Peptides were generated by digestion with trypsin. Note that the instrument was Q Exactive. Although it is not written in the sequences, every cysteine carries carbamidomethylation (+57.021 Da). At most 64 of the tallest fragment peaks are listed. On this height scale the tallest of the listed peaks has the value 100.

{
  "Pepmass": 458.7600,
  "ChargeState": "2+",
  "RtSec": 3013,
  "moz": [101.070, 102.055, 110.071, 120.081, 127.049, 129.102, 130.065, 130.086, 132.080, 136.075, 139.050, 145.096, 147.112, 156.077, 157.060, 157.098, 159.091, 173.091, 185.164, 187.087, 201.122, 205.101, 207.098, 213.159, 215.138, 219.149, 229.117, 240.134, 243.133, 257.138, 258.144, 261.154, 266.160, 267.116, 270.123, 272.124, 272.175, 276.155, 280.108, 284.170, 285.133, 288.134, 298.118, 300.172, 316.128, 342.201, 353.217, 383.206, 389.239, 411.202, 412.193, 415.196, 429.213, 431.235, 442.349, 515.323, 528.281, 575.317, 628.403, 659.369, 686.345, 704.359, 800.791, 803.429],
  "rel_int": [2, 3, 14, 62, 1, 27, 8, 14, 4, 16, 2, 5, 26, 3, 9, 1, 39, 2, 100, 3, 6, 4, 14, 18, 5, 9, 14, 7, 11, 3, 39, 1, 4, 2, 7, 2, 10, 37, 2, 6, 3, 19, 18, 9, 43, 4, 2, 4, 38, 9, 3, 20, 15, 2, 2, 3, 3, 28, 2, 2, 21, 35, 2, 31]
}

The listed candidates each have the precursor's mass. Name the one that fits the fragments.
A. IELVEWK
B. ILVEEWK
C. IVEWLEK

C.

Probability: 0.98
Assigned peaks:
102.055,immonium E
129.102,y1-H2O
130.086,y1-NH3
147.112,y1
159.091,immonium W
185.164,a2
201.122,internal VE-CO
213.159,b2
215.138,internal LE-CO
229.117,internal VE
243.133,internal LE
258.144,y2-H2O
272.175,internal WL-CO
276.155,y2
288.134,internal EW-CO
298.118,internal EW-H2O
300.172,internal WL
316.128,internal EW
342.201,b3
389.239,y3
411.202,internal EWL-H2O
415.196,internal VEW
429.213,internal EWL
528.281,b4
575.317,y4
686.345,y5-H2O
704.359,y5
803.429,y6